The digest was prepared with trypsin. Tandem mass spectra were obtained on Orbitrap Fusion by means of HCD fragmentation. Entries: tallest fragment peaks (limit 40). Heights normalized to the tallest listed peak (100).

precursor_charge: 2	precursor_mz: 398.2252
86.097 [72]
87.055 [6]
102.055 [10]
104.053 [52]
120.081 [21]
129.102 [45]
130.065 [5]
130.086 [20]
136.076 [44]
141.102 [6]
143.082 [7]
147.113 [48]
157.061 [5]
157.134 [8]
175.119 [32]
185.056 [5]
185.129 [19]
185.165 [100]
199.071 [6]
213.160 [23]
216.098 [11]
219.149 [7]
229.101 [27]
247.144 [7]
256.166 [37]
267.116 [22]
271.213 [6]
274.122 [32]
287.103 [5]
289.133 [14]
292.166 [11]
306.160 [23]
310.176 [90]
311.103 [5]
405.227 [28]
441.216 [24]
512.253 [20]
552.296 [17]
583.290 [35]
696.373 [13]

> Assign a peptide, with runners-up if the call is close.
1) VLAAMYK - 0.99

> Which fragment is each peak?
147.113 y1, 310.176 y2, 441.216 y3, 512.253 y4, 583.290 y5, 696.373 y6, 213.160 b2, 129.102 y1-H2O, 130.086 y1-NH3, 292.166 y2-H2O, 185.165 a2, 143.082 internal AA, 157.134 internal LA-CO, 185.129 internal LA, 256.166 internal LAA, 274.122 internal AAM, 86.097 immonium L/I, 104.053 immonium M, 136.076 immonium Y

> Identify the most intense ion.
m/z 185.165 represents a2, namely the first 2 residues (VL), charge 1+, minus CO.

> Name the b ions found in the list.
b2.